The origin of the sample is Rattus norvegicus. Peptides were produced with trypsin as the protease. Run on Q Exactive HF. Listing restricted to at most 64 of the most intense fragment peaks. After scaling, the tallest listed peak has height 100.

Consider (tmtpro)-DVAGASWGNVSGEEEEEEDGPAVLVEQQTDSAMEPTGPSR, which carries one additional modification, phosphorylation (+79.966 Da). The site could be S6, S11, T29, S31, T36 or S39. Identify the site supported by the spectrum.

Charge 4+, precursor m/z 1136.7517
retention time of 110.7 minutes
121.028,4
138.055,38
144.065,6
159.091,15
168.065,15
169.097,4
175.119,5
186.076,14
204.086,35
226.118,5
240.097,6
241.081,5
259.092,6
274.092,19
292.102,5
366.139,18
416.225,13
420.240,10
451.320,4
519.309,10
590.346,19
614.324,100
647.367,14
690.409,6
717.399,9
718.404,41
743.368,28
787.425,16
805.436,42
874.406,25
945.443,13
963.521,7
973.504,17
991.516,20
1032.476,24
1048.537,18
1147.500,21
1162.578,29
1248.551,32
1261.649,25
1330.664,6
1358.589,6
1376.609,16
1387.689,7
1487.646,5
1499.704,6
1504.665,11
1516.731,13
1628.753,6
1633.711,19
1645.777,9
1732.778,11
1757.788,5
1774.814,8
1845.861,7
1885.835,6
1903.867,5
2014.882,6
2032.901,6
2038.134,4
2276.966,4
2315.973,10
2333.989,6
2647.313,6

Site = S11; peptide = (tmtpro)-DVAGASWGNVS(ph)GEEEEEEDGPAVLVEQQTDSAMEPTGPSR. Agreement with b6 at 805.436, b9 at 1162.578 and b10 at 1261.649 is found for S11 but not for S6. What is seen for y12 at 1248.551, y14 at 1504.665 and y15 at 1633.711 fits S11 and does not fit T29. Checked against y10 at 1032.476, y11 at 1147.500 and y12 at 1248.551: S11 fits, no fit for S31.

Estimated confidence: confident, 99%
Assigned peaks: 159.09 immonium W, 169.10 int(PA), 175.12 y1, 226.12 int(GPA), 241.08 int(EE-H2O), 259.09 int(EE), 416.23 y4, 420.24 b1, 519.31 b2, 590.35 b3, 614.32 y6, 647.37 b4, 690.41 a5, 718.40 b5, 743.37 y7, 787.43 b6-H2O, 805.44 b6, 874.41 y8, 945.44 y9, 963.52 a7, 973.50 b7-H2O, 991.52 b7, 1032.48 y10, 1048.54 b8, 1147.50 y11, 1162.58 b9, 1248.55 y12, 1261.65 b10, 1330.66 b11-H3PO4, 1358.59 y13-H2O, 1376.61 y13, 1387.69 b12-H3PO4, 1487.65 y14-NH3, 1504.67 y14, 1516.73 b13-H3PO4, 1633.71 y15, 1645.78 b14-H3PO4, 1732.78 y16, 1774.81 b15-H3PO4, 1845.86 y17, 1903.87 b16-H3PO4, 2032.90 b17-H3PO4, 2276.97 b19-H3PO4, 2333.99 b20-H3PO4